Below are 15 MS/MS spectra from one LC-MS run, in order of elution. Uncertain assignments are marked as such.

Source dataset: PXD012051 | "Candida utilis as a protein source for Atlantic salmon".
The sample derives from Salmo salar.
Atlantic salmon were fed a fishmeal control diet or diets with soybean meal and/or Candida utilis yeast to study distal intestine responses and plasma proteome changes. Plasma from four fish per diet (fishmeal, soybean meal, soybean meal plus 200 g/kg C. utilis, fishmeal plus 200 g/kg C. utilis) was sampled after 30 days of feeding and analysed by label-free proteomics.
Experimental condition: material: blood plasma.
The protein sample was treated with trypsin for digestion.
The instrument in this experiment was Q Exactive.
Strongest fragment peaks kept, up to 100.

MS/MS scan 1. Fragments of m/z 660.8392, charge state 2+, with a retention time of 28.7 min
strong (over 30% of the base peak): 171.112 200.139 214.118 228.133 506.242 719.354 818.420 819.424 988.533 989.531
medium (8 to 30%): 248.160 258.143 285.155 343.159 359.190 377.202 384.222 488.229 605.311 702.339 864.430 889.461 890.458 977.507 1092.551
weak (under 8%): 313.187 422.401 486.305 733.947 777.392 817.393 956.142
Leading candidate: unidentified

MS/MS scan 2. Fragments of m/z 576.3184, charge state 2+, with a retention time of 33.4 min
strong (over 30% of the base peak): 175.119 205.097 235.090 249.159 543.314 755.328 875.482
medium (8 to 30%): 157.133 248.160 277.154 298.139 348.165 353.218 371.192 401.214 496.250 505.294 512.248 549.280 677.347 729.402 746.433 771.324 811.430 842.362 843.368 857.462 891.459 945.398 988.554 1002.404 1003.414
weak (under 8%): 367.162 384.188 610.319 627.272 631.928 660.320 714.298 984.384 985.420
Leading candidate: YLEQLKETK [probable, 90%]
PTMs: none; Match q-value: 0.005; Species: Salmo salar
Peak labels:
- 248.160: y(2)+
- 249.159: a(2)+
- 277.154: b(2)+
- 371.192: int(LEQ)
- 505.294: y(4)+
- 729.402: y(6)-NH3+
- 746.433: y(6)+
- 857.462: y(7)-H2O+
- 875.482: y(7)+
- 988.554: y(8)+

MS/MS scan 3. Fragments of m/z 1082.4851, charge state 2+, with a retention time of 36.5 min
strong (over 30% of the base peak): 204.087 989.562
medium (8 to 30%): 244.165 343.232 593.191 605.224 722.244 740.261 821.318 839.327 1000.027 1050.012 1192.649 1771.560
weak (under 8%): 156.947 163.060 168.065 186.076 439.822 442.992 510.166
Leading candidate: unidentified

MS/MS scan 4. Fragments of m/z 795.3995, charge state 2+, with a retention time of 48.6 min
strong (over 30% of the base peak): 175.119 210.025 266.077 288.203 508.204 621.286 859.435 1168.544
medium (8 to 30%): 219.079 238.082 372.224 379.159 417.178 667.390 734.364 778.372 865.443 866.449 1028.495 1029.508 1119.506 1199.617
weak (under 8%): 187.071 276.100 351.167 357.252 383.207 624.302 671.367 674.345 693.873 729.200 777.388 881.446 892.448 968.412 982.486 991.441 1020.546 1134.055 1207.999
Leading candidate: no peptide assigned

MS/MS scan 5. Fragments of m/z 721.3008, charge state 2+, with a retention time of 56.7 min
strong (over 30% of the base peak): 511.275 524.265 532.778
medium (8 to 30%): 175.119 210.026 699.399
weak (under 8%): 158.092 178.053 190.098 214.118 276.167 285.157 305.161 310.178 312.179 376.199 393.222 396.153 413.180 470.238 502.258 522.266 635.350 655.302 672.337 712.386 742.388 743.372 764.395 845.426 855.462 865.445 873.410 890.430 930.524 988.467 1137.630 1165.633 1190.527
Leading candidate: unknown

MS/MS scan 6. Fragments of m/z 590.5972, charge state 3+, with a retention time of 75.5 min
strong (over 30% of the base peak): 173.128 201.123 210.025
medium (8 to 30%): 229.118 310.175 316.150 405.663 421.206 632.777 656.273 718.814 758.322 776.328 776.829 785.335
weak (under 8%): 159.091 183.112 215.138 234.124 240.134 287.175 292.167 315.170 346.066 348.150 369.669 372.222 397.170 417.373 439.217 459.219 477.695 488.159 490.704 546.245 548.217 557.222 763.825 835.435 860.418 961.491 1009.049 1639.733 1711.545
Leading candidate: unknown

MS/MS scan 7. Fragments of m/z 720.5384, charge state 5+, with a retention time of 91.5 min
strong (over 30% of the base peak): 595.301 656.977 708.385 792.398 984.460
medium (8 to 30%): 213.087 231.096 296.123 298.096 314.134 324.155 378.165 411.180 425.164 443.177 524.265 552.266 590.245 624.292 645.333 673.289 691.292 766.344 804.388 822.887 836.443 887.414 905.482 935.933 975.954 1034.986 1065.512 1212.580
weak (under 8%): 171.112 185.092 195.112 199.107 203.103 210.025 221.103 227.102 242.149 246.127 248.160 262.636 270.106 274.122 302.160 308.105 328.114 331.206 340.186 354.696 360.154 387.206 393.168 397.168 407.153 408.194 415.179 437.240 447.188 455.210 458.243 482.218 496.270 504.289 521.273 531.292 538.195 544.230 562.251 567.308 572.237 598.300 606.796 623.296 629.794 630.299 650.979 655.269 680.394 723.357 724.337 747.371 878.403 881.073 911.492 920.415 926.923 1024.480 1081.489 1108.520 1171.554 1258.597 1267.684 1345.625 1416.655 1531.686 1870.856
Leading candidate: no peptide assigned

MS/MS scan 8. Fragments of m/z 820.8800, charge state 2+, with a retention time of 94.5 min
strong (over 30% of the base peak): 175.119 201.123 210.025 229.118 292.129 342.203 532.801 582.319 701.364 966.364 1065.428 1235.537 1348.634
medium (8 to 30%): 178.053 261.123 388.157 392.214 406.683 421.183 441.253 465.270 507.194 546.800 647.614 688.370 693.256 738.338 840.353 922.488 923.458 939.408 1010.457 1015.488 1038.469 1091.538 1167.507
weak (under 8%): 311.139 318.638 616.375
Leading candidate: unidentified

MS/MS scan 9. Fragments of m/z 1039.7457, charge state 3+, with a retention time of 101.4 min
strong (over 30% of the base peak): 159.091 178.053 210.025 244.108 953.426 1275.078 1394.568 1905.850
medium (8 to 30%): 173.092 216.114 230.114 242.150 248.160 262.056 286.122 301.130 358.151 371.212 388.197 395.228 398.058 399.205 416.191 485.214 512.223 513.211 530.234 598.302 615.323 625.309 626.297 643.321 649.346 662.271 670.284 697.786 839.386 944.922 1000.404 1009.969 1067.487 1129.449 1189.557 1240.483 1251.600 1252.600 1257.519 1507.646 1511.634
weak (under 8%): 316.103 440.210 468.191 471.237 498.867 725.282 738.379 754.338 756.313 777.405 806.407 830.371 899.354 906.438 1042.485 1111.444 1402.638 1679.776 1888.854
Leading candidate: not identified

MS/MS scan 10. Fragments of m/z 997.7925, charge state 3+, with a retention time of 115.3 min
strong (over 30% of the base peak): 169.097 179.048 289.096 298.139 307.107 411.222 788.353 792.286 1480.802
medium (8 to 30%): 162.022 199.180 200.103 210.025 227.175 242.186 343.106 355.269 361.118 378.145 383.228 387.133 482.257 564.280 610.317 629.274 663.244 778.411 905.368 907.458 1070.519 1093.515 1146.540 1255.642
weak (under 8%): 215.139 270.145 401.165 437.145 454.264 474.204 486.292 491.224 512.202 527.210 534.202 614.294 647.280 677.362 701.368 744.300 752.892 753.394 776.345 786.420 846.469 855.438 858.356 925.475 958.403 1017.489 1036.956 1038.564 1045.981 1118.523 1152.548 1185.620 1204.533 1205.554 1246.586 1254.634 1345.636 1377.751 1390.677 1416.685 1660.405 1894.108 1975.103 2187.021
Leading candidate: LKIPEC[Carbamidomethyl]FEEPSDTLDDNSLPAEIAQC[Carbamidomethyl] [probable, 90%]
PTMs: carbamidomethylation on C6 and carbamidomethylation on C26; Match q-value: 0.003; Species: Salmo salar
Peak labels:
- 179.048: y(1)+
- 242.186: b(2)+
- 289.096: y(2)-H2O+
- 298.139: int(PAE)
- 307.107: y(2)+
- 355.269: b(3)+
- 361.118: y(3)-NH3+
- 378.145: y(3)+
- 387.133: int(PEC[Carbamidomethyl])
- 401.165: int(PSDT)
- 411.222: int(LPAE)
- 437.145: int(EC[Carbamidomethyl]F)
- 474.204: y(4)-NH3+
- 482.257: int(PAEIA)
- 491.224: y(4)+
- 534.202: int(PEC[Carbamidomethyl]F)
- 610.317: int(PAEIAQ)
- 629.274: int(PSDTLD)
- 663.244: int(PEC[Carbamidomethyl]FE)
- 788.353: y(7)+
- 792.286: int(PEC[Carbamidomethyl]FEE)
- 1017.489: b(8)+
- 1036.956: b(18)-H2O++
- 1045.981: b(18)++
- 1093.515: b(19)-H2O++
- 1146.540: b(9)+
- 2187.021: b(19)-NH3+

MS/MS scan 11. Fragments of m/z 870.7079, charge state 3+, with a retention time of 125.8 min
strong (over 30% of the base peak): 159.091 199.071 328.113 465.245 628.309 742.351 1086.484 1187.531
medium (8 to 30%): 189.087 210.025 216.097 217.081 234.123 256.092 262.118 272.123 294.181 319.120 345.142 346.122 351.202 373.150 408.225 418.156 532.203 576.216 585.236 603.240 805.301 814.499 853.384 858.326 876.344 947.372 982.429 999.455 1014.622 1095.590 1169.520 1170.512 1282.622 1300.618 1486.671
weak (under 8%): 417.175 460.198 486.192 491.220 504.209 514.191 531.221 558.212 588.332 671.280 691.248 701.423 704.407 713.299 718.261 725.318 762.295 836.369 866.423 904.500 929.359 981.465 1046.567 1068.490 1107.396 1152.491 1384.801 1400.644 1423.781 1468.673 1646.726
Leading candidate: unassigned

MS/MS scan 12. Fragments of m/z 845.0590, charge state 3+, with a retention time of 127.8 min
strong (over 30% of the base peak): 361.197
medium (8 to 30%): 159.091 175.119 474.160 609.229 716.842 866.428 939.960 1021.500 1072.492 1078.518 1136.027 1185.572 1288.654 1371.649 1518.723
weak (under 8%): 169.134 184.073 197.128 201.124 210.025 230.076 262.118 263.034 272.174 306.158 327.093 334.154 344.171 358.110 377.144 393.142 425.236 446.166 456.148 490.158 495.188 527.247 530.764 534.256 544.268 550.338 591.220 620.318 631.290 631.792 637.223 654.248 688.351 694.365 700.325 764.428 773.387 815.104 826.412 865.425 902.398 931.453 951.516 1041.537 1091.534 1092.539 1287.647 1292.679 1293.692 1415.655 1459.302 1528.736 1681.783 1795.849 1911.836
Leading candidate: none found

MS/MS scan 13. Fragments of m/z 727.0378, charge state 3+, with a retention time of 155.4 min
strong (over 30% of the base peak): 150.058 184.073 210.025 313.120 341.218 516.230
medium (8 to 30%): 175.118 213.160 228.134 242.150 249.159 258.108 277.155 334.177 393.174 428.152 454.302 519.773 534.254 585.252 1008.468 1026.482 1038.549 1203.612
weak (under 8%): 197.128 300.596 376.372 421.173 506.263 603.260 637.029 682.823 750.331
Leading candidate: unassigned

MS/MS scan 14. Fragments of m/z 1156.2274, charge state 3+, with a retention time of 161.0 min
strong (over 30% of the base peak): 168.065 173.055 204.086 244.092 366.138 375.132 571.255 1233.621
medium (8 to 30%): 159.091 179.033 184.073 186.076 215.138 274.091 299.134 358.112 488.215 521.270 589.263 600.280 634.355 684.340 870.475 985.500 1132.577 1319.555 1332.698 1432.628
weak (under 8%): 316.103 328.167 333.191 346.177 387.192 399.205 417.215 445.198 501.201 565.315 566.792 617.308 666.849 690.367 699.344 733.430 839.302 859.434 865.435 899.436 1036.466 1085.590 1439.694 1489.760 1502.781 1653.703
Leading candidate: no confident match

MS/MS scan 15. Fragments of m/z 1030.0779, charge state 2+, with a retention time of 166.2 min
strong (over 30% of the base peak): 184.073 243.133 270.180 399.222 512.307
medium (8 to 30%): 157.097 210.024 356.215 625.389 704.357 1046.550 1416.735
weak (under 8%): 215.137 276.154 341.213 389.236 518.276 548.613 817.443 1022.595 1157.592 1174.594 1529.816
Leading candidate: GVLELIDSIPLPESRPAPR [likely, 80%]; alternatively other [unlikely, 20%]
Peak labels:
- 157.097: b(2)+
- 215.137: int(LE-CO)
- 243.133: int(LE)
- 270.180: b(3)+
- 356.215: int(LEL)
- 399.222: b(4)+
- 512.307: b(5)+
- 625.389: b(6)+